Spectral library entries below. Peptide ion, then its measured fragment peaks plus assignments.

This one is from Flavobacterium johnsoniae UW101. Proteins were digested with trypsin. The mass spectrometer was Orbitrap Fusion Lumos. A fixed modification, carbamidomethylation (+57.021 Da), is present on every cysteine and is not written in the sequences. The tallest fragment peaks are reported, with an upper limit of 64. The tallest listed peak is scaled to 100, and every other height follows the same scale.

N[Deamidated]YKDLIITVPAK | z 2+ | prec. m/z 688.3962
129.10|46.12 = y1-H2O / 130.09|4.63 = y1-NH3 / 136.08|4.30 = imm. Y / 141.10|2.26 = int(PA-CO) / 147.11|15.20 = y1 / 169.10|6.46 = int(PA) / 187.11|1.94 / 200.14|1.81 = y2-H2O
218.15|9.74 = y2 / 226.12|1.78 / 244.13|3.26 = int(KD) / 250.12|2.07 / 251.10|13.37 = a2 / 292.17|4.62 = int(YK) / 297.19|4.12 = y3-H2O / 310.21|2.23
315.20|100.00 = y3 / 342.20|6.07 = int(DLI) / 357.21|3.42 = int(KDL) / 385.21|1.90 / 389.18|2.78 = b3-H2O / 407.19|4.41 = b3 / 409.28|2.78 / 414.27|8.58 = y4
423.30|1.88 / 470.30|3.70 = int(KDLI) / 472.76|1.82 = b8-H2O^2 / 504.21|3.90 = b4-H2O / 515.32|12.03 = y5 / 520.28|1.98 = int(YKDL) / 522.22|12.94 = b4 / 522.37|2.37
524.31|4.04 / 538.32|5.61 / 549.35|11.43 = y10^2 / 556.33|2.58 / 583.38|3.06 / 607.31|2.24 = a5 / 617.29|2.57 = b5-H2O / 628.40|19.73 = y6
630.88|7.06 = y11^2 / 633.36|2.64 / 635.30|11.58 = b5 / 637.39|5.85 / 720.39|3.04 = a6 / 730.38|1.97 = b6-H2O / 741.49|15.97 = y7 / 748.39|12.56 = b6
765.49|2.87 / 783.50|5.44 / 817.41|2.18 / 831.43|1.85 / 849.44|2.59 / 854.57|13.01 = y8 / 861.47|5.20 = b7 / 930.49|3.52
944.51|5.42 = b8-H2O / 946.56|1.78 / 948.50|2.69 / 962.52|5.03 = b8 / 969.60|33.84 = y9 / 1043.58|4.61 = b9-H2O / 1061.59|5.50 = b9 / 1097.69|6.12 = y10
Estimated probability: 0.99

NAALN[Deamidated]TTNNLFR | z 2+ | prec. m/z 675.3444
120.08|1.43 = imm. F / 141.07|4.83 / 147.11|1.22 / 157.13|6.35 = int(AL-CO) / 158.09|22.55 = a2 / 169.06|2.76 = b2-NH3 / 174.05|2.07 / 175.12|8.02 = y1
185.13|2.86 = int(AL) / 186.09|53.56 = b2 / 198.09|4.28 / 200.14|2.30 = int(NL-CO) / 201.12|1.44 / 202.08|1.48 / 223.07|1.26 / 228.13|1.49 = int(NL)
229.13|7.08 = a3 / 239.11|4.51 = b3-H2O / 240.10|9.86 = b3-NH3 / 257.12|51.07 = b3 / 261.16|1.35 / 262.09|2.66 / 283.14|1.84 / 301.15|2.55
310.18|1.50 / 315.17|1.09 / 322.19|6.02 = y2 / 353.18|1.36 = b4-NH3 / 370.21|3.39 = b4 / 435.27|9.89 = y3 / 481.74|1.16 = y8-H2O^2 / 482.23|1.12 = y8-NH3^2
522.26|4.06 / 537.30|1.63 / 549.31|4.21 = y4 / 550.30|1.93 / 642.27|1.97 / 646.33|1.53 = y5-NH3 / 659.30|1.15 / 663.36|5.31 = y5
664.35|3.08 / 764.40|15.71 = y6 / 821.43|1.26 / 847.44|1.10 = y7-H2O / 848.43|2.20 = y7-NH3 / 865.45|31.54 = y7 / 918.44|1.15 / 922.43|1.55
934.48|1.32 / 935.52|7.96 / 945.44|2.80 / 962.47|7.01 = y8-H2O / 963.46|13.39 = y8-NH3 / 979.49|3.63 / 980.48|100.00 = y8 / 1036.47|1.93
1075.55|4.14 = y9-H2O / 1076.54|6.58 = y9-NH3 / 1092.57|2.34 / 1093.56|51.76 = y9 / 1103.54|2.06 / 1147.58|2.95 = y10-NH3 / 1164.60|24.63 = y10 / 1245.62|3.11
Estimated probability: 0.99